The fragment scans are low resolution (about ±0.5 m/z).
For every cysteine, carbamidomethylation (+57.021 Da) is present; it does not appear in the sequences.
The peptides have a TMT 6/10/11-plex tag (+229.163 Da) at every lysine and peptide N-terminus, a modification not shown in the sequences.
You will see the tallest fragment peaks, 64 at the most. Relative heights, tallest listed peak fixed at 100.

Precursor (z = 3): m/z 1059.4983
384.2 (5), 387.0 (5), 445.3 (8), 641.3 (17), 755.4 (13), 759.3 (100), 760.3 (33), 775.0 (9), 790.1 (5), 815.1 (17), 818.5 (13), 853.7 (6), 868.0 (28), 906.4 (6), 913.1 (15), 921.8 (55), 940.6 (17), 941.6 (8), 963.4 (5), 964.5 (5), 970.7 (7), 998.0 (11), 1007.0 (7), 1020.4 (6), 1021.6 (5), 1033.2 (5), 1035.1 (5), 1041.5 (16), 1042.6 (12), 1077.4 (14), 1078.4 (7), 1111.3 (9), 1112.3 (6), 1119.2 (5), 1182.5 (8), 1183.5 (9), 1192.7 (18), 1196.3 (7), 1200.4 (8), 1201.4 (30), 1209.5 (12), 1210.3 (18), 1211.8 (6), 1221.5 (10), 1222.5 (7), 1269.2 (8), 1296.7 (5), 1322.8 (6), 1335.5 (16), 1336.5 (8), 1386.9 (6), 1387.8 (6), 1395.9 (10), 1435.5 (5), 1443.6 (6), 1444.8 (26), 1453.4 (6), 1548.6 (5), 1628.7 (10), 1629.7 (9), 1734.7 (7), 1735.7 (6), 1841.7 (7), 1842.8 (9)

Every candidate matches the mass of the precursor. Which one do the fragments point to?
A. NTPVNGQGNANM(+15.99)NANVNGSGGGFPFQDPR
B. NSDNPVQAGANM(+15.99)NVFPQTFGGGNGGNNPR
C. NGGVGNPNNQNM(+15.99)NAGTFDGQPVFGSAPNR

A, i.e. NTPVNGQGNANM(+15.99)NANVNGSGGGFPFQDPR. Matched b and y fragment ions: 25 for A, 7 for B and 6 for C.

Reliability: confident, 99%
Annotation:
y3: 387.0
b2: 445.3
b4: 641.3
b5: 755.4
y6: 759.3
y6 iso1: 760.3
y15^2: 775.0
b14^2: 815.1
y7: 906.4
b16^2: 921.8
b7 or y18^2: 940.6
y8: 963.4
y19^2 or b18-H2O^2: 998.0
b18^2: 1007.0
y9: 1020.4
b19-H2O^2: 1041.5
y10: 1077.4
y10 iso1: 1078.4
y22^2: 1119.2
b10: 1182.5
y23^2: 1183.5
b23-H2O^2: 1200.4
b23^2: 1209.5
y24^2: 1211.8
y12: 1221.5
y12 iso1: 1222.5
b11: 1296.7
y13: 1335.5
y13 iso1: 1336.5
b26^2: 1395.9
b12: 1443.6
y15: 1548.6
b14: 1628.7
b14 iso1: 1629.7